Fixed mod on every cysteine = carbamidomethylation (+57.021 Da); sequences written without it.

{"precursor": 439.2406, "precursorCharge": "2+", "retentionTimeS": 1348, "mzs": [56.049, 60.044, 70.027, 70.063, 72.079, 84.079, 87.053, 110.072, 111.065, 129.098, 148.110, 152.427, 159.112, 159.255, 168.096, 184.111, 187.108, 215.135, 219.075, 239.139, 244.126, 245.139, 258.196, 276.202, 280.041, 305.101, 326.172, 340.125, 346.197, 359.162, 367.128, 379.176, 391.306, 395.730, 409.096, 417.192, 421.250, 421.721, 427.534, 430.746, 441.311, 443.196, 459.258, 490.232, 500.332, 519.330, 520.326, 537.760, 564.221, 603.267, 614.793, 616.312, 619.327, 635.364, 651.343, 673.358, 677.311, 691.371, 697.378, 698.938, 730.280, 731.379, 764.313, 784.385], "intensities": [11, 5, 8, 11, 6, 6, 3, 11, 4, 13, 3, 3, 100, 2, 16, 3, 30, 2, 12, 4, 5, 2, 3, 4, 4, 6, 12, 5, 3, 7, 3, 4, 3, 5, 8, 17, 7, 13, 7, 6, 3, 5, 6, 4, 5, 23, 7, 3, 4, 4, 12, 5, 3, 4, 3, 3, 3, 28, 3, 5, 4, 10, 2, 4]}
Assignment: SVGDPFKK
Conf.: good
Modifications: none; Calculated monoisotopic mass: 876.4705 Da; Share of listed intensity explained: 45%; Bond coverage: 6 of 7; Protein match: aldehyde dehydrogenase (NAD(+)) (L484_014994, W9RMT5); Protein positions: 375-382; Neutral mass: 876.467 Da
Explained peaks:
- a1, 60.044
- P immonium, 70.063
- V immonium, 72.079
- a2, 159.112
- b2, 187.108
- b3, 244.126
- y6(2+), 346.197
- b4, 359.162
- y7(2+), 395.730
- y4, 519.330
- b6, 603.267
- y6-H2O, 673.358
- y6, 691.371
- b7, 731.379

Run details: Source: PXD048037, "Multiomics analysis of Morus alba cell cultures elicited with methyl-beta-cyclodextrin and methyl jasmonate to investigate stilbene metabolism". The sample derives from Morus alba. Conditions of this sample: material: suspension culture cells; extract: total protein, phenol extraction, tryptic digest; time: 72 h. Protease for the digest: trypsin. Instrument: 6550 iFunnel Q-TOF LC/MS, CID.